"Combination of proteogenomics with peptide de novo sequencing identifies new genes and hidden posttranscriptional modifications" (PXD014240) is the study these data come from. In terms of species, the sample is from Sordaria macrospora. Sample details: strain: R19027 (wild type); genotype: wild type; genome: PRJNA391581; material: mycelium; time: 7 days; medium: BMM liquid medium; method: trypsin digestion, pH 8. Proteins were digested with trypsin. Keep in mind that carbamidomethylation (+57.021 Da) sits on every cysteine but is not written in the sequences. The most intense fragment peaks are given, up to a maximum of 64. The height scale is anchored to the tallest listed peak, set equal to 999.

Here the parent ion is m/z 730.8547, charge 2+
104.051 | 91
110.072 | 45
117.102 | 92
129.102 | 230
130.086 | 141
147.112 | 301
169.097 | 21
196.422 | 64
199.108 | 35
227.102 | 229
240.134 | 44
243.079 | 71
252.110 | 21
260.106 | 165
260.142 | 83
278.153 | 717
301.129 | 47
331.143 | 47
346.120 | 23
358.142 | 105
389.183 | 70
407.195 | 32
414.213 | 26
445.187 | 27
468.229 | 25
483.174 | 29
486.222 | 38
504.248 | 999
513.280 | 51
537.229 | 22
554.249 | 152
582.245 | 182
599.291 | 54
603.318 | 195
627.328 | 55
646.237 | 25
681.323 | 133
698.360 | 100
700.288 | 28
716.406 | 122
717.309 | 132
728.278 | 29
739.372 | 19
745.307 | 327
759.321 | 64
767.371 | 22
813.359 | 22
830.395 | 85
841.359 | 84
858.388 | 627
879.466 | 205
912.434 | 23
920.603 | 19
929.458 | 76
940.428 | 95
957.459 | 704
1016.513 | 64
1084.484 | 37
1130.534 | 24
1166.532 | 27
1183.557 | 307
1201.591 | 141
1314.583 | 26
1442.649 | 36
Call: VCANHYIVPEMK 0.99
Theoretical neutral mass: 1459.6952 Da | Intensity explained: 88% | Bonds covered: 11 of 11 | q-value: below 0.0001 | Residues whose order the peaks leave open: none
What each peak is: 504.248 = y(4) | 278.153 = y(2) | 957.459 = b(8) | 858.388 = b(7) | 745.307 = b(6) | 1183.557 = b(10) | 147.112 = y(1) | 129.102 = y(1)-H2O | 227.102 = internal PE | 879.466 = y(7) | 603.318 = y(5) | 582.245 = b(5) | 260.106 = b(2) | 554.249 = a(5) | 130.086 = y(1)-NH3 | 1201.591 = y(10) | 681.323 = y(11)++ | 717.309 = a(6) | 716.406 = y(6) | 358.142 = internal PEM | 940.428 = b(8)-NH3 | 104.051 = imm(M) | 830.395 = a(7) | 841.359 = b(7)-NH3 | 260.142 = y(2)-H2O | 389.183 = y(3)-H2O | 1016.513 = y(8) | 513.280 = internal HYIV | 331.143 = b(3) | 301.129 = internal HY | 110.072 = imm(H) | 199.108 = internal PE-CO | 407.195 = y(3) | 483.174 = internal CANH | 728.278 = b(6)-NH3 | 1166.532 = b(10)-NH3 | 445.187 = b(4) | 1314.583 = b(11) | 414.213 = internal HYI | 346.120 = internal CAN | 252.110 = internal NH